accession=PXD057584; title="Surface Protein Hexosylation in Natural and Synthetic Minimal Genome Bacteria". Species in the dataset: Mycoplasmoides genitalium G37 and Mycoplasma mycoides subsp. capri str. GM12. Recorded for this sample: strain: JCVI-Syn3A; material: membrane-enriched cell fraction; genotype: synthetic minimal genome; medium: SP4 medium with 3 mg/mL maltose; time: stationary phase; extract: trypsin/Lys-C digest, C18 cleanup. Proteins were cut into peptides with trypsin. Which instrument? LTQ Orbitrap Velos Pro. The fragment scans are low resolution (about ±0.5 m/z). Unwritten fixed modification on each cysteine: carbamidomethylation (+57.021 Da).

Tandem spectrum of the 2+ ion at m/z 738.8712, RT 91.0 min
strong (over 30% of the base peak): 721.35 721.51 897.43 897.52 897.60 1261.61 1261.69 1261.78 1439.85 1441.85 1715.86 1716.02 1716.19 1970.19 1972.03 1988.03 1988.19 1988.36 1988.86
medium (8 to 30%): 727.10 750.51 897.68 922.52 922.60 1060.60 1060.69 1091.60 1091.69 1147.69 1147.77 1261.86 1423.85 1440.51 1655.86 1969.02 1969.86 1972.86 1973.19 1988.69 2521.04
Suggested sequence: SQNSYFFELTIK [fairly high, 90%]
Modifications: none | Precursor mass error: -1.2 ppm | Matched intensity: 14% | Bonds covered: 5 of 11 | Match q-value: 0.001 | Neutral mass: 1475.728 Da | Termini: one end was not made by the enzyme | Stretches of unproven order: S1-Q2, F7-K12
Ions assigned: {"897.52": "y7", "1261.69": "y10", "1147.69": "y9", "1060.69": "y8", "750.51": "y6", "727.10": "b6"}